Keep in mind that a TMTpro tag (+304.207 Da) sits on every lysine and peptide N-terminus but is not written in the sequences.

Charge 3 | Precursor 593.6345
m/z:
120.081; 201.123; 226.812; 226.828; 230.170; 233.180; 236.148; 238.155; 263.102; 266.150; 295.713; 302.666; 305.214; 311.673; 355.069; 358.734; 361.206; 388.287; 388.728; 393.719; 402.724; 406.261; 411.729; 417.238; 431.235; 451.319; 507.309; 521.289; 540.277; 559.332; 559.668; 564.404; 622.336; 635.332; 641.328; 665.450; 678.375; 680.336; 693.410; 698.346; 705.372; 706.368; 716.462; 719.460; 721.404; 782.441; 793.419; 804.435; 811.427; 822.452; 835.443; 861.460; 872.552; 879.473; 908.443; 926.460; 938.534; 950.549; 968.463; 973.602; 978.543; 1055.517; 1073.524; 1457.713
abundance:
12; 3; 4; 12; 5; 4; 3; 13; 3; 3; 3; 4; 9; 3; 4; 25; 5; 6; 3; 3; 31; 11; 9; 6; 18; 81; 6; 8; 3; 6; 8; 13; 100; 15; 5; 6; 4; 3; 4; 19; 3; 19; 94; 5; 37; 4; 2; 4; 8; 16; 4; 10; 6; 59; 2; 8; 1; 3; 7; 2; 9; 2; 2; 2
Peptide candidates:
  TDNAFDLGTTTYR, 99%
Modifications: only the fixed ones; Bonds covered: 9 of 12; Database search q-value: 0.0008; Species: Bdellovibrio bacteriovorus; Neutral mass: 1777.882 Da
Labelled peaks: y4 540.28, y5 641.33, y6 698.35, y7 811.43, y8 926.46, y9 1073.52, b1 406.26, b2 521.29, b3 635.33, b4 706.37, b6 968.46, y6-18 680.34, y7-18 793.42, y8-18 908.44, y9-18 1055.52, a4 678.38, F immonium 120.08, tag ion 305.21

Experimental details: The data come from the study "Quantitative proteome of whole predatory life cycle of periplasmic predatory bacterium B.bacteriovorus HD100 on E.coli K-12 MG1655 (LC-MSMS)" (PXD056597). Sample species: Bdellovibrio bacteriovorus HD100. Conditions of this sample: strain: HD100 and K-12 MG1655; material: cell pellet; genotype: wild type; medium: Ca/HEPES buffer. Protease for the digest: trypsin. Spectrometer: Orbitrap Fusion Lumos.